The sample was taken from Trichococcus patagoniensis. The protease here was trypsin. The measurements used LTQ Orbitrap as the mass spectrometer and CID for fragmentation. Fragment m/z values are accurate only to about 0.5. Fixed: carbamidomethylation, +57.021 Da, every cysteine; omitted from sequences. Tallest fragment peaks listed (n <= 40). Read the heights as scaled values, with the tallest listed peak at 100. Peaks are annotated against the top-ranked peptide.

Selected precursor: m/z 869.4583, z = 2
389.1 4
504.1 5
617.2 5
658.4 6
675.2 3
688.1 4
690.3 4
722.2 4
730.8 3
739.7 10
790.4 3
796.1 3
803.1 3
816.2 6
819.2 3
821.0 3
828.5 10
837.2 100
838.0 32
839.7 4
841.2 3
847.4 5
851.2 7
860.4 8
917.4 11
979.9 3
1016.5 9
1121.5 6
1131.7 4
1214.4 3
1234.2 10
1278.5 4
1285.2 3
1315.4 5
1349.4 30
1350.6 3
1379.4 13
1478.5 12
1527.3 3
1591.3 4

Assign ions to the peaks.
389.1 y3; 504.1 y4; 617.2 y5; 675.2 b13 2+; 688.1 y6; 690.3 y12 2+; 722.2 b7; 739.7 y13 2+ or b14 2+; 790.4 y14 2+; 803.1 b8-H2O; 816.2 y7; 821.0 b8; 860.4 precursor-H2O 2+; 917.4 y8; 1016.5 y9; 1121.5 b11; 1234.2 b12; 1278.5 y11; 1349.4 b13; 1350.6 b13 M+1; 1379.4 y12; 1478.5 y13 or b14

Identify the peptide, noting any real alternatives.
TGTVTM[Oxidation]DVTKAIDEIK [high, 99%]

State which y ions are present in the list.
y3, y4, y5, y6, y7, y8, y9, y11, y12 and y14.

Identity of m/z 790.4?
m/z 790.4 is y14 2+: the last 14 residues (TVTMDVTKAIDEIK), charge 2+.

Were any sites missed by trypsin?
The chain stayed uncut after K10, which makes 1.

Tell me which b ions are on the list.
b7, b8, b11, b12 and b13.